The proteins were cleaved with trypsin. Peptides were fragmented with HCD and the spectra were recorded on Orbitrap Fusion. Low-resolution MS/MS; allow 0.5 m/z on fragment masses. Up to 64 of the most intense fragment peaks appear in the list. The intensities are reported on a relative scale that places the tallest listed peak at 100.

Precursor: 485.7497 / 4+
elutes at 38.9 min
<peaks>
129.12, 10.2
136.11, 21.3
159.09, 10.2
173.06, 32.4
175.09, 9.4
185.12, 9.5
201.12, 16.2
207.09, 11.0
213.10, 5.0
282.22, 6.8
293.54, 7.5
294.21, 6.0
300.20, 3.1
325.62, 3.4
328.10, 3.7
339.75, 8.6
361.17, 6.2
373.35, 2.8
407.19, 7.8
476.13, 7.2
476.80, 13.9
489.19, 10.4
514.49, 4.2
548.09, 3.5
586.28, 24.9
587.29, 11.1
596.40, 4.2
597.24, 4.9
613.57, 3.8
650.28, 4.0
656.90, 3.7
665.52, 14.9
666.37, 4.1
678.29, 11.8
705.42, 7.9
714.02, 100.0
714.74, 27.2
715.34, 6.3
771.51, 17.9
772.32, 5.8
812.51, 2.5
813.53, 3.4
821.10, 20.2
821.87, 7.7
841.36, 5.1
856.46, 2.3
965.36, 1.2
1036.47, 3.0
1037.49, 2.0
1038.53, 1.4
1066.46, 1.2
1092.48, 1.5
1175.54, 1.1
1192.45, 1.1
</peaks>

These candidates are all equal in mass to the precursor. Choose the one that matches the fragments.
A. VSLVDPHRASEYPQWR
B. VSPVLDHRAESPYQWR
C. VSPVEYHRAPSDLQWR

The answer is VSLVDPHRASEYPQWR, option A. Ion matches (b and y): 19 for A, 9 for B and 7 for C.

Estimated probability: 98%
Fragment matches: {"immonium Y": 136.11, "immonium W": 159.09, "y1": 175.09, "b3-H2O": 282.22, "b3": 300.20, "y2": 361.17, "y3": 489.19, "y4": 586.28, "y4 13C": 587.29, "b11²⁺": 596.40, "y10²⁺": 665.52, "b12²⁺": 678.29, "y11²⁺": 714.02, "y12²⁺": 771.51, "y13²⁺": 821.10, "y7": 965.36, "y8": 1036.47, "y8 13C": 1037.49, "y9": 1192.45}